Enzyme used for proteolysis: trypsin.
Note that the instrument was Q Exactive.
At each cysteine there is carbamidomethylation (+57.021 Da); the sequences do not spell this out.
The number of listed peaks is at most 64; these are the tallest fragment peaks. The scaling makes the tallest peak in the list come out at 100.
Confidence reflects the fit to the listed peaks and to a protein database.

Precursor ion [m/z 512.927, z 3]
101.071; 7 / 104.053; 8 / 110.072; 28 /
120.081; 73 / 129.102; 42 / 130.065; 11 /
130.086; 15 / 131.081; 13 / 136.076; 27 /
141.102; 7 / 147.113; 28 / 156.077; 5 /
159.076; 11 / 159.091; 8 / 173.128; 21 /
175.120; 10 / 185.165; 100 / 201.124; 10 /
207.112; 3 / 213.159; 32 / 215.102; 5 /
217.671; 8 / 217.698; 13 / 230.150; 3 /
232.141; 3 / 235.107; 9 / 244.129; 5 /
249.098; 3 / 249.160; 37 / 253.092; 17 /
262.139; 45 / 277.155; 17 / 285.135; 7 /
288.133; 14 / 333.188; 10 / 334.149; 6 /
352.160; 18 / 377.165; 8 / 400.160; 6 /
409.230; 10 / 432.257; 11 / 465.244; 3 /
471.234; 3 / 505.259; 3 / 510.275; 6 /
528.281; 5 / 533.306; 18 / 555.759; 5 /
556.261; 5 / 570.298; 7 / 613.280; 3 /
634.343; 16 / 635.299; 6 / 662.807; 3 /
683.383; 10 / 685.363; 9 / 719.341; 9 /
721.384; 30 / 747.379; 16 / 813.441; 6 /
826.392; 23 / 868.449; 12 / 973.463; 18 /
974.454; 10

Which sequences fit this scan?
VLVDHFGYTKDDK
Probability: 0.99

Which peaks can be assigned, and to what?
* 110.072 = imm H
* 120.081 = imm F
* 129.102 = y1-H2O
* 130.086 = y1-NH3
* 136.076 = imm Y
* 147.113 = y1
* 185.165 = a2
* 213.159 = b2
* 215.102 = internal-VD
* 230.150 = internal-TK
* 244.129 = y2-H2O
* 253.092 = internal-DH
* 262.139 = y2
* 285.135 = internal-HF
* 352.160 = internal-VDH
* 377.165 = y3
* 400.160 = internal-DHF
* 465.244 = internal-LVDH
* 505.259 = y4
* 555.759 = y9^2
* 556.261 = y9^2 iso1
* 613.280 = y10^2
* 662.807 = y11^2
* 719.341 = y12^2
* 826.392 = y7
* 973.463 = y8